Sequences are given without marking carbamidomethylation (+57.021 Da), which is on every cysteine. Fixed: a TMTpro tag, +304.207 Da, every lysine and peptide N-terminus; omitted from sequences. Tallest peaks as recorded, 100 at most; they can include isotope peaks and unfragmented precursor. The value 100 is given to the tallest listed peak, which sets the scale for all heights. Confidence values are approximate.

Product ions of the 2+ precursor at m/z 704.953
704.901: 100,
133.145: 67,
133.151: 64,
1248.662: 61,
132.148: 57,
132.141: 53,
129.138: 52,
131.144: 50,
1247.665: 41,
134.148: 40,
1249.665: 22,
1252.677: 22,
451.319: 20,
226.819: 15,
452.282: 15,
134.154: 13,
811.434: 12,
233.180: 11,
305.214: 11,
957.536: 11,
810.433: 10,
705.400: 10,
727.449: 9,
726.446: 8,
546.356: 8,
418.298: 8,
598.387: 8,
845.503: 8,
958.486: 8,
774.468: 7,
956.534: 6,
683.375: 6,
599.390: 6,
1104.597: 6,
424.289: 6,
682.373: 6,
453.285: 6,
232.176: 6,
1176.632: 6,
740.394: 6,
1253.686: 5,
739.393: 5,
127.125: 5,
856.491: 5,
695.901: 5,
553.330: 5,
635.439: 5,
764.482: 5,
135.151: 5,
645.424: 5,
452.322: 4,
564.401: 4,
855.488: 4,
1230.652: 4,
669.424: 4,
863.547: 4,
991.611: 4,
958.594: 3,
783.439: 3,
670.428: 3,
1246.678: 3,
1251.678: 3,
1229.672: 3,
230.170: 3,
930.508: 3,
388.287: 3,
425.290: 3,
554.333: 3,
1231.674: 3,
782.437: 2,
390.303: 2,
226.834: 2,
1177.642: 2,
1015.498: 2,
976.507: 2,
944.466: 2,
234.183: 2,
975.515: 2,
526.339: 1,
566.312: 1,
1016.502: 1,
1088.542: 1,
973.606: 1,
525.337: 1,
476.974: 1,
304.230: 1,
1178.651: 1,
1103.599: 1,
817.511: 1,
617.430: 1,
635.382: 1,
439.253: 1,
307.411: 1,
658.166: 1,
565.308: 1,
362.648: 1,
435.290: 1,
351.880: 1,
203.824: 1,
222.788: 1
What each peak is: 451.319 [y1], 564.401 [y2], 635.439 [y3], 764.482 [y4], 863.547 [y5], 991.611 [y6], 418.298 [b1], 546.356 [b2], 645.424 [b3], 774.468 [b4], 845.503 [b5], 958.594 [b6], 973.606 [y6-H2O], 390.303 [a1], 617.430 [a3], 817.511 [a5], 305.214 [whole tag], 127.125 [reporter ion], 129.138 [reporter ion], 131.144 [reporter ion], 132.141 [reporter ion], 132.148 [reporter ion], 133.145 [reporter ion], 133.151 [reporter ion], 134.148 [reporter ion], 134.154 [reporter ion], 135.151 [reporter ion], 452.322 [y1 13C]
Sequences that fit: {"LQVEAIK": "very strong, 99%"}
Chemical formula: C52[13C]14H115N11[15N]4O17
Theoretical neutral mass: 1407.8946 Da
Backbone bonds with an ion: 6 of 6
Neutral mass: 1407.891 Da
Stretches of unproven order: none
Probably co-isolated: FTEGAFK (2+, m/z 704.41): 553.330 [b2], 598.387 [y2], 669.424 [y3], 682.373 [b3], 726.446 [y4], 739.393 [b4], 810.433 [b5], 855.488 [y5], 956.534 [y6]

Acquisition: The proteins were cleaved with trypsin. Instrument used: Orbitrap Fusion Lumos.